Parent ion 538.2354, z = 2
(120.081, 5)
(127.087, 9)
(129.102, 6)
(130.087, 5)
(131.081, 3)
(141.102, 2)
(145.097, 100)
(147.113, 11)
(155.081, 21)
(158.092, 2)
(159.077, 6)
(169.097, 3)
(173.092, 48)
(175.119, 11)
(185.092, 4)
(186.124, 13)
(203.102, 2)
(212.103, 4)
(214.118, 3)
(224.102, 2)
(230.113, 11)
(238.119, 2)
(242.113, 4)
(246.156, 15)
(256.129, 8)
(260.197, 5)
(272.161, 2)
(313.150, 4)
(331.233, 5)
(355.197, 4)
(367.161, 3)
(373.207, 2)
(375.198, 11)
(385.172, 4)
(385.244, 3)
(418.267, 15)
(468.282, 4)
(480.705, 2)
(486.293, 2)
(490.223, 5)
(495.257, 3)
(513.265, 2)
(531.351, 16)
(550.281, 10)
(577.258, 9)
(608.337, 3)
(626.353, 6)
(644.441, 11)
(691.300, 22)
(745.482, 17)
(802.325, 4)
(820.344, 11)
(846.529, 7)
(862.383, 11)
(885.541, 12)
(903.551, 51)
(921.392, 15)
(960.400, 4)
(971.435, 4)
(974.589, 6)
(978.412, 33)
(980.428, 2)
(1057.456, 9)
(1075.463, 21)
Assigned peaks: [(175.119, "y1"), (246.156, "y2"), (375.198, "y3"), (490.223, "y4"), (577.258, "y5"), (691.300, "y6"), (820.344, "y7"), (921.392, "y8"), (978.412, "y9"), (155.081, "b2"), (256.129, "b3"), (385.172, "b4"), (158.092, "y1-NH3"), (802.325, "y7-H2O"), (960.400, "y9-H2O"), (480.705, "y9-H2O^2"), (238.119, "b3-H2O"), (367.161, "b4-H2O"), (127.087, "a2"), (1075.463, "p")]
Peptide matches:
1) PGTENSDEAR | secure, 99%
Chemical formula: C41H66N14O20
Bonds covered: 9 of 9
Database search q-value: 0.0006
Source protein: Uncharacterized protein (BRADI_1g25430v3, A0A2K2DL14)
Taxon: Brachypodium distachyon
Observed mass: 1074.456 Da
Cleavage: one end was not made by the enzyme

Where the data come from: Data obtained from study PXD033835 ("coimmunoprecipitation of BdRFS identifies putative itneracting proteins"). Sample origin: Brachypodium distachyon. The study looks for proteins that interact with the Brachypodium distachyon Regulator of Stress and Flowering protein (BdRFS) in healthy leaf tissue. An N-terminally His-SUMO-tagged BdRFS, truncated by its first 45 residues to make it soluble, was used as bait for co-immunoprecipitation, and the eluted proteins were identified by LC-MS/MS. Recorded for this sample: material: leaf; health: healthy; extract: co-immunoprecipitation eluate, in-gel trypsin digest. Protein cleavage by trypsin. Spectra from Q Exactive HF. Note that fragments of known charge are reported as if singly charged.